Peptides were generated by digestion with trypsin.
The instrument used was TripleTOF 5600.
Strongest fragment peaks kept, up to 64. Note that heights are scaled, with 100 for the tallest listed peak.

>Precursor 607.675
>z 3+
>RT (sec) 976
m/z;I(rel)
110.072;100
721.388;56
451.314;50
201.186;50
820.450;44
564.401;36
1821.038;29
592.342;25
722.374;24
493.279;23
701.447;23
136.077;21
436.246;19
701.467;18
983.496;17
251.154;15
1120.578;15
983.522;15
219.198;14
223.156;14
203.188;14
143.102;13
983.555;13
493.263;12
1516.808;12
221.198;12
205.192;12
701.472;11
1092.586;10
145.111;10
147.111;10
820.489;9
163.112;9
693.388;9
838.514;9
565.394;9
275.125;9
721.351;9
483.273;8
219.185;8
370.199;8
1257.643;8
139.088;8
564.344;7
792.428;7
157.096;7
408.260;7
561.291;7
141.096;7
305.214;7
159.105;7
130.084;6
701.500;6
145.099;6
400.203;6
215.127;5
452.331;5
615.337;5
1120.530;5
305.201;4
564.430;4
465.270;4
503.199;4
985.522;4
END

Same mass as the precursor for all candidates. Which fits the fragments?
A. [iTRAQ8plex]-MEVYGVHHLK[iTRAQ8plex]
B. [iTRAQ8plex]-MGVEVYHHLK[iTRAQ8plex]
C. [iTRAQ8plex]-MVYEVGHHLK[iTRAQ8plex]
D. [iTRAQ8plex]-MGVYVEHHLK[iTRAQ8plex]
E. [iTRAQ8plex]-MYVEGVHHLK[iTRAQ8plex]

B, that is, [iTRAQ8plex]-MGVEVYHHLK[iTRAQ8plex].

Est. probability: 99%
What each peak is: 110.07 (imm(H)) | 721.39 (b4) | 451.31 (y1) | 820.45 (b5) | 564.40 (y2) | 1821.04 (prec) | 592.34 (b3) | 493.28 (b2) | 136.08 (imm(Y)) | 436.25 (b1) | 701.47 (y3) | 1120.58 (b7) | 983.52 (b6) | 1092.59 (a7) | 693.39 (y9++) | 838.51 (y4) | 275.13 (int. HH) | 1257.64 (b8) | 564.34 (a3) | 157.10 (int. GV) | 408.26 (a1) | 305.21 (cleaved tag)